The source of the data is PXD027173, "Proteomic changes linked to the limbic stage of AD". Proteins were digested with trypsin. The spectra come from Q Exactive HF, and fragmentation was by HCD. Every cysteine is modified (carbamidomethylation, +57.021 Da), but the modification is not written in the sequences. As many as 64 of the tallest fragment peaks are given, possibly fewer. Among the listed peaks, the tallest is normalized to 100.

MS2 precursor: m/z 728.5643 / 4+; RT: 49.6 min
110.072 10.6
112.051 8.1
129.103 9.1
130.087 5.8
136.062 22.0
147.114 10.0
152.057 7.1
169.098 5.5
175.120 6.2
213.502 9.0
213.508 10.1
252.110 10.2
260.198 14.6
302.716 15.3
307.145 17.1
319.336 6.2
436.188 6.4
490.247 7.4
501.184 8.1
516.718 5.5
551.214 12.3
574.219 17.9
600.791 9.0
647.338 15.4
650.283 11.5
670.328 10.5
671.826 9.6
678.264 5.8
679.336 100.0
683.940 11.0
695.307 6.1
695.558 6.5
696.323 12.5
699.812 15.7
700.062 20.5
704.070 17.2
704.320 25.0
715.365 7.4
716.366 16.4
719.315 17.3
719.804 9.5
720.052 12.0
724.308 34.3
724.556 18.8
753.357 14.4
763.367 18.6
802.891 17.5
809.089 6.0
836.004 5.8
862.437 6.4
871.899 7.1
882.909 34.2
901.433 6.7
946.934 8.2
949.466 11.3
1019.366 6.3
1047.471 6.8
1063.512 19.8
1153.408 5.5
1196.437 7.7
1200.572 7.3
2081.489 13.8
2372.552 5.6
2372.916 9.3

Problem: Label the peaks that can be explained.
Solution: y1 147.114; y2 307.145; y3 436.188; y4 551.214; y5 650.283; y6 763.367; y7 862.437; y8 949.466; y9 1063.512; y10 1200.572; y10^2 600.791; y12^2 671.826; y13^2 753.357; y14^2 802.891; y15^2 882.909; y16^2 946.934; y18^2 1047.471; b2 252.110; b8 1019.366; b9^2 574.219; b17^3 683.940; y1-H2O 129.103; y1-NH3 130.087; b8-H2O^2 501.184; precursor-H3PO4^4 704.070; precursor-NH3^4 724.308; imm H 110.072; precursor-H3PO4^4 iso1 704.320; precursor-NH3^4 iso1 724.556

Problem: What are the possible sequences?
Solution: NHRES[+79.9663]NSNQCVYAAHNSVIVDECK
Probability correct: 85%
Other candidates: NHRESNS[+79.9663]NQCVYAAHNSVIVDECK, probability 15%

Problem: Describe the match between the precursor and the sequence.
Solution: m/z calculated: 728.5616. Resulting error: +3.7 ppm.

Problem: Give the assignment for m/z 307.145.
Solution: The peak at m/z 307.145 is y2: the last 2 residues (CK), charge 1+.

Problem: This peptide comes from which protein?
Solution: Excitatory amino acid transporter 2 (SLC1A2, P43004), residues 528 to 551.

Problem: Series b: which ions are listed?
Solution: b2, b8, b9 and b17.